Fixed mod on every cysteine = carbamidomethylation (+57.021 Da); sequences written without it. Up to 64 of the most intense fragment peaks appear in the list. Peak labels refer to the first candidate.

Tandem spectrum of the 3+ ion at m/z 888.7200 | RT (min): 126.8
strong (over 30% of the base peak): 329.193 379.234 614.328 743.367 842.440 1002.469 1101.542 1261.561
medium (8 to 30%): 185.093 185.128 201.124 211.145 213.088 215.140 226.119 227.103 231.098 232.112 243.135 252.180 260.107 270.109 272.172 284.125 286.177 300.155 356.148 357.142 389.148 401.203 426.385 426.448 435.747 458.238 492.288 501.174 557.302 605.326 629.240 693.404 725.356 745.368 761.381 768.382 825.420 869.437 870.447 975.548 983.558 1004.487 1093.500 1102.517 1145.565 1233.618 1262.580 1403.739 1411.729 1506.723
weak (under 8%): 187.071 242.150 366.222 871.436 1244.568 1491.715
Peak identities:
272.172  y2
329.193  y3
458.238  y4
557.302  y5
614.328  y6
743.367  y7
842.440  y8
1002.469  y9
1101.542  y10
1261.561  y11
300.155  b3
401.203  b4
725.356  y7-18
825.420  y8-17
284.125  int(EGP)
389.148  int(CVE)
501.174  int(PQCD)
629.240  int(PQCDQ)
Possible identities:
  GIETPQCDQSTGQCVCVEGVEGPR selected as M+1 - 75%
  GIETPQCDQ(deam)STGQCVCVEGVEGPR - 5%

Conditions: The sample material stems from Homo sapiens. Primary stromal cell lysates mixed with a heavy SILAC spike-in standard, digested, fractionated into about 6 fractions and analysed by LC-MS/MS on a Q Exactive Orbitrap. Sample details: material: eutopic endometrial stromal cells; clinical group: control (no endometriosis); method: SILAC spike-in standard, Q Exactive LC-MS/MS. Peptides were produced with trypsin as the protease. The technique used to fragment the peptides was HCD.